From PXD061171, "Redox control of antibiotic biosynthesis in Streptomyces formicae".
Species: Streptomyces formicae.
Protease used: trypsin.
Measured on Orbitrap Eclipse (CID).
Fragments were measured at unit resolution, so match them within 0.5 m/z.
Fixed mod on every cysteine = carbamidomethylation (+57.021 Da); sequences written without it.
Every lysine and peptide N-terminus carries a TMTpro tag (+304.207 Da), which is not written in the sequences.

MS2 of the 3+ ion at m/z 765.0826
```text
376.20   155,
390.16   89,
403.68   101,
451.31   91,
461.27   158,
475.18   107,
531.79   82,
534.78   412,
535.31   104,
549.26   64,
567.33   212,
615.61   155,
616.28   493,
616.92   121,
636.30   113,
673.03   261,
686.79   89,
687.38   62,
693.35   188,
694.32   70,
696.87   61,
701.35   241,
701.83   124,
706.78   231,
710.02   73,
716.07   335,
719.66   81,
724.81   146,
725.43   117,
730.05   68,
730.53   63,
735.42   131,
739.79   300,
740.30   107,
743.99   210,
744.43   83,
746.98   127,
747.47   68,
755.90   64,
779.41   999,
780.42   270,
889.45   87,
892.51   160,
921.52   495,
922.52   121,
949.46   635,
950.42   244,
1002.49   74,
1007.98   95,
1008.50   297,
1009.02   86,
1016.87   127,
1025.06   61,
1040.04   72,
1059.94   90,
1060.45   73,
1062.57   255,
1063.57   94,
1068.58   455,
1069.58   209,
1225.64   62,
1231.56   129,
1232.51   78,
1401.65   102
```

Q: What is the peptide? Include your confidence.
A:
1. APYGLDFYLGLPDHLAAR (99%)

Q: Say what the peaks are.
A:
376.20	b1
390.16	y7(2+)
475.18	y9(2+)
531.79	y10(2+)
534.78	b7(2+) or y14(3+)
549.26	y5-18
567.33	y5
616.28	b8(2+)
636.30	b3
673.03	b9(2+)
686.79	y12(2+)
693.35	b4
694.32	b4+i
701.35	b10(2+)
735.42	y13-18(2+)
744.43	y13(2+)
779.41	y7
780.42	y7+i
892.51	y8
921.52	b6
922.52	b6+i
949.46	y9
950.42	y9+i
1059.94	b17(2+)
1062.57	y10
1063.57	y10+i
1068.58	b7
1069.58	b7+i
1225.64	y11
1231.56	b8
1232.51	b8+i
1401.65	b10

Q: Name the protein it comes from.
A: Putative esterase (KY5_7982, A0A291QMC3), residues 186 to 203.